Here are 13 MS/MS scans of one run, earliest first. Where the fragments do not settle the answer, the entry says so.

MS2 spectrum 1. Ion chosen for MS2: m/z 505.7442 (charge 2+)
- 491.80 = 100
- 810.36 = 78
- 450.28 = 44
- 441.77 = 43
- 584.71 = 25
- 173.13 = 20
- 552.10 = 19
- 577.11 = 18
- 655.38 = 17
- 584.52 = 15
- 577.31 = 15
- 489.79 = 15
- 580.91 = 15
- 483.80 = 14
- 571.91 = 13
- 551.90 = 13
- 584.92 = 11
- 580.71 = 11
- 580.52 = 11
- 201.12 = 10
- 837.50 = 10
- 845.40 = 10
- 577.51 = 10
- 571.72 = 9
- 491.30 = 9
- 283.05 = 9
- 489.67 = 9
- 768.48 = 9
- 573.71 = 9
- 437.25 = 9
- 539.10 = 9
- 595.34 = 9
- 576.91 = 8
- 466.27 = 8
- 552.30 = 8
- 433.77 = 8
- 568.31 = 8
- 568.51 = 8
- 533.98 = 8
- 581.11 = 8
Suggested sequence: not identified

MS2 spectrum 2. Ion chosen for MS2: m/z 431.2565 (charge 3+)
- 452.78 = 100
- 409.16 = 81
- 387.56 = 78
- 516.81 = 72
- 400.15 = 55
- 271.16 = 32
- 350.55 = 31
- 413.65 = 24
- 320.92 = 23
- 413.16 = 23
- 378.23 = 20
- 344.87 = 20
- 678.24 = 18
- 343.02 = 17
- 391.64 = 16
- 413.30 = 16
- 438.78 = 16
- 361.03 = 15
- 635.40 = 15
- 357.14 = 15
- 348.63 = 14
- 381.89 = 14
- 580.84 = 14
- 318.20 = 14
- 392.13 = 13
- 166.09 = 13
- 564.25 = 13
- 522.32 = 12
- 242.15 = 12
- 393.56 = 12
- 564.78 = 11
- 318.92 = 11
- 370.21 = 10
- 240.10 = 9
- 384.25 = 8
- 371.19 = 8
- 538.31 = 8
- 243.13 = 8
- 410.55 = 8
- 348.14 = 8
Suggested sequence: RRLDLLHQQL (90%)
Formula: C56H98N20O15; Share of listed intensity explained: 29%; Cleavages seen: 5 of 9; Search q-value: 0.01
Ion assignments: b4(2+) 271.16; b6(2+) 384.25; b7(2+) 452.78; b8(2+) 516.81; b9(2+) 580.84; y2-H2O 242.15; y2-NH3 243.13; y3-H2O 370.21; y3-NH3 371.19

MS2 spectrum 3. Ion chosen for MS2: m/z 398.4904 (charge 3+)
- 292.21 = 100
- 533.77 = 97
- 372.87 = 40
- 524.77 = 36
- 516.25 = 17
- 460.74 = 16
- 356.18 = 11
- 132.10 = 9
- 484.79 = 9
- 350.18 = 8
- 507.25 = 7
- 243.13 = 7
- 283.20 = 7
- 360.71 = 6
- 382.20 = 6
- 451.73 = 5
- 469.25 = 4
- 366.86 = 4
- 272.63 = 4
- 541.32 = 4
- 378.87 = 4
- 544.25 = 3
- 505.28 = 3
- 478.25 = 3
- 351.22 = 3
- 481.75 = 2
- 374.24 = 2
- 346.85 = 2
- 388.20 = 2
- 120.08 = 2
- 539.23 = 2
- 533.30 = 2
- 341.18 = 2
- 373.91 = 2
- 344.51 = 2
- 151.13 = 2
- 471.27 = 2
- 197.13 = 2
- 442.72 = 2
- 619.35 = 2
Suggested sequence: no peptide assigned

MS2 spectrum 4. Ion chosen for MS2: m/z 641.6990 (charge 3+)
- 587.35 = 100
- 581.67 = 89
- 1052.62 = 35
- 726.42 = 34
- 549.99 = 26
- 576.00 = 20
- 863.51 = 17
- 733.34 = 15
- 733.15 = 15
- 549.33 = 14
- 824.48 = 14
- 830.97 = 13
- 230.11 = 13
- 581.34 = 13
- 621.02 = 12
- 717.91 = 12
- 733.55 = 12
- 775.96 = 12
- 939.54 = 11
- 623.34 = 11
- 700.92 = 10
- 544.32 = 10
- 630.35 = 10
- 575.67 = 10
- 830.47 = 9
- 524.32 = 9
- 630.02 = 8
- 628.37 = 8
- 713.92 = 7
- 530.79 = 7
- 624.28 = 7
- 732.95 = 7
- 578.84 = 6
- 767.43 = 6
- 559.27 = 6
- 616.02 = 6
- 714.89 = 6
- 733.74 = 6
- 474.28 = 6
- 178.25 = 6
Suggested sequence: [-17.0265]-QFPVGRVHRLLRKGNY (90%)
Formula: C88H139N29O20; Share of listed intensity explained: 18%; Cleavages seen: 3 of 15; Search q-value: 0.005
Ion assignments: y7 863.51; y9(2+) 578.84; y10(2+) 628.37; b7 767.43; b9(2+) 530.79; y12-NH3(2+) 726.42; y13-NH3(2+) 775.96; y14-NH3(2+) 824.48; int(RVHR) 549.33

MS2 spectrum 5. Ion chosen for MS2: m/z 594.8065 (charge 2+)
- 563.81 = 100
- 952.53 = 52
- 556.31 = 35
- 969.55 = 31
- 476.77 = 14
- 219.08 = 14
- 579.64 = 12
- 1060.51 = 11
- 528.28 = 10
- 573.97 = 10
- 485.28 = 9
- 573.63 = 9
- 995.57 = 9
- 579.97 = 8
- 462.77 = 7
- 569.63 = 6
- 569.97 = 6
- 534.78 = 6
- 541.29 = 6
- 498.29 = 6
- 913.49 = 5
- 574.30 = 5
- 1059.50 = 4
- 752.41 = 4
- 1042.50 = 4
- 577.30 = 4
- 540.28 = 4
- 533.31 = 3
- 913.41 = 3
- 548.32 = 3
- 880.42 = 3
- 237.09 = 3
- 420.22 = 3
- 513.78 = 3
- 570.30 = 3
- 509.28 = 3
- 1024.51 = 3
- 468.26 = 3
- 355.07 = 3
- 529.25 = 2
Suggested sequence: KYEYRVLMS (55%)
Ion assignments: y2 237.09; y8 1060.51; b6(2+) 420.22; b7 952.53; b7(2+) 476.77; y7-NH3 880.42; y8-H2O 1042.50; b7-NH3(2+) 468.26

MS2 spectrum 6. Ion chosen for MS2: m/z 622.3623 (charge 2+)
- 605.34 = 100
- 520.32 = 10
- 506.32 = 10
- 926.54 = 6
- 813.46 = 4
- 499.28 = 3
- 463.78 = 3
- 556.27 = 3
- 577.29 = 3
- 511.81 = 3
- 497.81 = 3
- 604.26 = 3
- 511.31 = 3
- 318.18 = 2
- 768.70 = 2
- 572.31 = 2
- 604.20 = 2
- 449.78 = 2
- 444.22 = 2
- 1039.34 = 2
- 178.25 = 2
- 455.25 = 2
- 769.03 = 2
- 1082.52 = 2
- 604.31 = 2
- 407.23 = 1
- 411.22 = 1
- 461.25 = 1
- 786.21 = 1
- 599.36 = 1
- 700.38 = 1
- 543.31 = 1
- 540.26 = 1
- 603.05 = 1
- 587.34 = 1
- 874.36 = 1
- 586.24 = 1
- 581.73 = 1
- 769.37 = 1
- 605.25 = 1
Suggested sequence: REASKQLLLW (95%)
Formula: C57H94N16O15; Share of listed intensity explained: 19%; Cleavages seen: 6 of 9; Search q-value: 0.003
Ion assignments: y2 318.18; b4 444.22; b5 572.31; b6 700.38; b7 813.46; b7(2+) 407.23; b8 926.54; b8(2+) 463.78; b9(2+) 520.32; b9-H2O(2+) 511.31; b9-NH3(2+) 511.81

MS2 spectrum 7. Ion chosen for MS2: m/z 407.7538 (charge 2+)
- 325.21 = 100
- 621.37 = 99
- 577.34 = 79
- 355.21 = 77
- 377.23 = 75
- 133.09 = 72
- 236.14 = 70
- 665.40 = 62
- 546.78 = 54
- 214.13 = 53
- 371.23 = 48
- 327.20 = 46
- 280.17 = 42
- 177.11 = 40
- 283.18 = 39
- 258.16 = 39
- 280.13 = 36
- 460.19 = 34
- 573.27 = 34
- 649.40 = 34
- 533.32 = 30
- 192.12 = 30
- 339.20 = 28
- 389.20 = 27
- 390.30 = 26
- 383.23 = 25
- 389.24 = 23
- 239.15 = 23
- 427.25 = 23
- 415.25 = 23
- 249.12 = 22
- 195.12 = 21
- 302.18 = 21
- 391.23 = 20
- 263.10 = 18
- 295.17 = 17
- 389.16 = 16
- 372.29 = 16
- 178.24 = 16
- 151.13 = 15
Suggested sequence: none found

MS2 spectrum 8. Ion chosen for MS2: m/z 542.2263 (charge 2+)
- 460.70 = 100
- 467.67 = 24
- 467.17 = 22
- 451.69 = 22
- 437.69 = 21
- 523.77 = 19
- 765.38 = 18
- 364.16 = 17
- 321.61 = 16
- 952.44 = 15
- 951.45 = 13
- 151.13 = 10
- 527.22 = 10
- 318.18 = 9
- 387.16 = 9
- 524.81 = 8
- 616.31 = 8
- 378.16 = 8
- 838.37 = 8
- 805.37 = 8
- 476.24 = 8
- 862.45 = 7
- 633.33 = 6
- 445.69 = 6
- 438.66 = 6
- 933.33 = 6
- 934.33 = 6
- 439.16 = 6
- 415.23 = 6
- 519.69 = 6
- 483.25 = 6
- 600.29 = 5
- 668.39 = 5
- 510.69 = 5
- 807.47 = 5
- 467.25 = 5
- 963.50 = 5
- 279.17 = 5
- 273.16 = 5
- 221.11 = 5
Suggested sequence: not identified

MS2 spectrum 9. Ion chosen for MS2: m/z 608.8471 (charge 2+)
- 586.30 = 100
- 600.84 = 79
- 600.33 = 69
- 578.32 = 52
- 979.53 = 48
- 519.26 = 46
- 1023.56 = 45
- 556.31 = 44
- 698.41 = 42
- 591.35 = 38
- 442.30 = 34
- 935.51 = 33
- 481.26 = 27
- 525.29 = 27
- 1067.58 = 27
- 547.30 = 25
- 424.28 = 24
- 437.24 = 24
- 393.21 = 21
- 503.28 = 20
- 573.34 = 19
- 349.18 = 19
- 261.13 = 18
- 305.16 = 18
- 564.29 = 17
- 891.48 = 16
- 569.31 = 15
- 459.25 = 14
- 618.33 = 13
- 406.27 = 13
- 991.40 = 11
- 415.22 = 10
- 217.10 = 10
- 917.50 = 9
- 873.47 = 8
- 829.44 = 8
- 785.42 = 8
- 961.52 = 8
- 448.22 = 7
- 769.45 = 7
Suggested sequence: not identified

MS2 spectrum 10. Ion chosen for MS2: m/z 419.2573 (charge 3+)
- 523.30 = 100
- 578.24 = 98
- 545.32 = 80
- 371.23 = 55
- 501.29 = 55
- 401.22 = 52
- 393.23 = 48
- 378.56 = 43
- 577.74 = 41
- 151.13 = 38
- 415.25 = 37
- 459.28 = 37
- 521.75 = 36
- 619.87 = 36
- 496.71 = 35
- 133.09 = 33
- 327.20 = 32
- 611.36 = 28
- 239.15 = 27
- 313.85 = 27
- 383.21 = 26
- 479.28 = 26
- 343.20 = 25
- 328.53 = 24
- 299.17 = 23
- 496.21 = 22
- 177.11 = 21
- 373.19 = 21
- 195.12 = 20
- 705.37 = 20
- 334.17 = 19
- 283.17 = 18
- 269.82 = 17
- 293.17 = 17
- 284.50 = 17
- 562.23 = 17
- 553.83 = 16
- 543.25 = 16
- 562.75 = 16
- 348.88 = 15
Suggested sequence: no reliable match

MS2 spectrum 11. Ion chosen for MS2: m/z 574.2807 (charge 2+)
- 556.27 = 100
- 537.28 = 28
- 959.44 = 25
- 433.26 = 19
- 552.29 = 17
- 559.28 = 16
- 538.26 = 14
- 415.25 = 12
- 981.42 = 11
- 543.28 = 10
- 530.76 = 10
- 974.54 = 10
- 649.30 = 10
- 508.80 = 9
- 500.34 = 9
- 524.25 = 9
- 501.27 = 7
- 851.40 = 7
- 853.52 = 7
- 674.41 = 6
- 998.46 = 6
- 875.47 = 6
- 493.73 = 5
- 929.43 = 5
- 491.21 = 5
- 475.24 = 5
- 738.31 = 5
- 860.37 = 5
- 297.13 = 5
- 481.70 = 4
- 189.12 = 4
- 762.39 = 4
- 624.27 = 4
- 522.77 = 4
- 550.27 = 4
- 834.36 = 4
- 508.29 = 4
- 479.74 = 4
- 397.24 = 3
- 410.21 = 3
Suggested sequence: unassigned

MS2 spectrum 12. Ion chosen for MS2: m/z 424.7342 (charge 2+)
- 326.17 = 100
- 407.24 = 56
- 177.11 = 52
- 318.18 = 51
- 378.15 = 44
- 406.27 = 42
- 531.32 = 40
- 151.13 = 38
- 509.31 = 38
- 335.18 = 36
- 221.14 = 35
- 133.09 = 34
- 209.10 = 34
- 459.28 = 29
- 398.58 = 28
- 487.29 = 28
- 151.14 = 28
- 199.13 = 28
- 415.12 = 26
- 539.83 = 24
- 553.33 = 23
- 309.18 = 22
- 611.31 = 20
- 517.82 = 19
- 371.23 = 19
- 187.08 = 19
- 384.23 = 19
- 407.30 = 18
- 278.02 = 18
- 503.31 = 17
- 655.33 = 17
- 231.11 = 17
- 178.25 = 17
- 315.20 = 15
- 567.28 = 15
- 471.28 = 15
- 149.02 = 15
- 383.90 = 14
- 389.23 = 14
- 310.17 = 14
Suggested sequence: no peptide assigned

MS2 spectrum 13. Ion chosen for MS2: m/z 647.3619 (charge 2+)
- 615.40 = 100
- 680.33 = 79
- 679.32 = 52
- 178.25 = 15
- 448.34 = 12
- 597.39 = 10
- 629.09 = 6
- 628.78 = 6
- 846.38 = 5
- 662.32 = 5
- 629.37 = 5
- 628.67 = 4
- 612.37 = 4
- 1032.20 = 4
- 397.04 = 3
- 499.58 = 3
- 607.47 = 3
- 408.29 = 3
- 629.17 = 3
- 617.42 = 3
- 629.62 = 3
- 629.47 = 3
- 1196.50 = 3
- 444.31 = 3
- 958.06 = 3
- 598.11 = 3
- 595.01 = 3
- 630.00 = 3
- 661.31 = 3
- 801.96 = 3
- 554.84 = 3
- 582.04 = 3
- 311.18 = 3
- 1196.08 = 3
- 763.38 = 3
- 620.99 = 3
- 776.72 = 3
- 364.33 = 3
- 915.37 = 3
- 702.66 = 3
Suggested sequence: unknown

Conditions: The material is from Homo sapiens. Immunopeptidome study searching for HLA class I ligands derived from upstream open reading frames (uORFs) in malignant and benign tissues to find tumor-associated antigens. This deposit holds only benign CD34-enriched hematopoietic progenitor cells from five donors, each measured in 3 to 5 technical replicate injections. Sample details: material: CD34-enriched hematopoietic progenitor cells from mobilized blood; clinical group: benign (no hematological malignancy); extract: HLA class I peptides (W6/32 immunoaffinity); method: nano-LC-MS/MS, Orbitrap Fusion Lumos, CID, positive. Digestion enzyme: none used. Peptide fragmentation: CID.